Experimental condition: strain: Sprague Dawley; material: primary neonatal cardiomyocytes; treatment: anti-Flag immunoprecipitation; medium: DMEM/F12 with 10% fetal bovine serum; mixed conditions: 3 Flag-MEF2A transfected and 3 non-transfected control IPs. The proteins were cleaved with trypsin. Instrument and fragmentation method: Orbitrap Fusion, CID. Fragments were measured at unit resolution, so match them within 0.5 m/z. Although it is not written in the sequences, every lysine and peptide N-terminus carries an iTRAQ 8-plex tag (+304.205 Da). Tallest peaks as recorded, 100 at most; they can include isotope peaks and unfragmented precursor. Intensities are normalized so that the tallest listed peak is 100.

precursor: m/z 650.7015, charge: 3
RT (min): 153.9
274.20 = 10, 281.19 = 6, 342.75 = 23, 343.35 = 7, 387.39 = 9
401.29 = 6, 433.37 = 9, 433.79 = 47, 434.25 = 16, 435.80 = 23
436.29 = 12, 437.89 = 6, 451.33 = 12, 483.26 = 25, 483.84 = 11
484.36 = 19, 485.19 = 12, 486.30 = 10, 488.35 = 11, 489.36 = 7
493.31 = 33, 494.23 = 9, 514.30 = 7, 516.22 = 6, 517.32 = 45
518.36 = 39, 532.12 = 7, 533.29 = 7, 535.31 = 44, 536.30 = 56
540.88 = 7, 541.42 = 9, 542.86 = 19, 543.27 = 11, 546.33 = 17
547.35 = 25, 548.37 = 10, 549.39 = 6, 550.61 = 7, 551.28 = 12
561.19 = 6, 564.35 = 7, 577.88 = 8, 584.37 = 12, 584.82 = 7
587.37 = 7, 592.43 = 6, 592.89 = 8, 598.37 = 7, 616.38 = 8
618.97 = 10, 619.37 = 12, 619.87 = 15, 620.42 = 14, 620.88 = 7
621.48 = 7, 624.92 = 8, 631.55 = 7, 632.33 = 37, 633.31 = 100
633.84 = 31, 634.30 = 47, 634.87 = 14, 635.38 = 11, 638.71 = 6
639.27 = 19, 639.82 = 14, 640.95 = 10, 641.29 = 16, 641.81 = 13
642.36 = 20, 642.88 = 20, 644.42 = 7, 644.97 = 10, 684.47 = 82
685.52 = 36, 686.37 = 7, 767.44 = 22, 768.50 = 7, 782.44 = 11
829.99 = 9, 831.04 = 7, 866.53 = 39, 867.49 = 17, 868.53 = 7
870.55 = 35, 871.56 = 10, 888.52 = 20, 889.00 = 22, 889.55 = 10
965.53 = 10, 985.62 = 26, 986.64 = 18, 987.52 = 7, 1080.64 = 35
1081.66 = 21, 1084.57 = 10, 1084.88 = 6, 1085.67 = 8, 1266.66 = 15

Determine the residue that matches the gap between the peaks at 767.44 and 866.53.
The spacing comes out at 99.09. That corresponds to valine (V), residue mass 99.07.

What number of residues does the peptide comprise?
14 residues.

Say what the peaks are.
y6 = 684.47 | b5(2+) = 433.79 | b5 = 866.53 | y6 isotope = 685.52 | y7 = 870.55 | b7 = 1080.64 | y8(2+) = 493.31 | b8(2+) = 633.84 | y8 = 985.62 | y6(2+) = 342.75 | y7(2+) = 435.80 | b4 = 767.44 | b7 isotope = 1081.66 | b13(2+) = 888.52 | y9(2+) = 542.86 | y8 isotope = 986.64 | b5 isotope = 867.49 | b8 = 1266.66 | y4 = 488.35 | b11(2+) = 782.44 | y7 isotope = 871.56 | b6 = 965.53 | y2 = 274.20 | y9 = 1084.57 | parent-H2O(3+) = 644.97 | b12-H2O(2+) = 829.99 | y3 = 387.39 | b8-H2O(2+) = 624.92 | b4 isotope = 768.50 | b7(2+) = 540.88 | y5 = 587.37 | y10(2+) = 592.43

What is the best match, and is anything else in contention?
AYDLVVDWPVTLVR
Estimated probability: 99%